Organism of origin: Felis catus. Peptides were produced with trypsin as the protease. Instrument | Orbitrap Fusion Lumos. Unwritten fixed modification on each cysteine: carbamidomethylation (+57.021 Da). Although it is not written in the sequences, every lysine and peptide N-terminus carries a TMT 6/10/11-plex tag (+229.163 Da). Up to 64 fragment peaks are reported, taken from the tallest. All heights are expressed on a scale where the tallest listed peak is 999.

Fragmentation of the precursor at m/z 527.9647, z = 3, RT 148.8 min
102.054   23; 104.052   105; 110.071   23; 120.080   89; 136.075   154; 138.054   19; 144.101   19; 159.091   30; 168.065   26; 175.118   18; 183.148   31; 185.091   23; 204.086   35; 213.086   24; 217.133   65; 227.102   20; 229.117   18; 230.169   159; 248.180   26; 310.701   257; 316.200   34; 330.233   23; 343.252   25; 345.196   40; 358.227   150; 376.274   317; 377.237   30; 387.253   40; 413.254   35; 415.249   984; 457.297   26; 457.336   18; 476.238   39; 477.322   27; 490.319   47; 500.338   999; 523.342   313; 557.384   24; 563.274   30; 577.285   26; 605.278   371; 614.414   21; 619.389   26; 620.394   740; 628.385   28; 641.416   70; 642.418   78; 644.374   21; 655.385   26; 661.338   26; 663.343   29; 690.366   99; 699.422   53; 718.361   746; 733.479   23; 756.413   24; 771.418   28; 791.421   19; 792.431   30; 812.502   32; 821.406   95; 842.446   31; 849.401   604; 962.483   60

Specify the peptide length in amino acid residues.
It contains 9 residues.

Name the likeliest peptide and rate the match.
DMELMLPFK, probability 0.99

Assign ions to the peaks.
376.274	y1
523.342	y2
620.394	y3
310.701	y3(2+)
733.479	y4
345.196	b1
476.238	b2
605.278	b3
718.361	b4
849.401	b5
962.483	b6
577.285	a3
690.366	a4
821.406	a5
102.054	E immonium
104.052	M immonium
120.080	F immonium
230.169	intact tag

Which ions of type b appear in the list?
b1, b2, b3, b4, b5 and b6.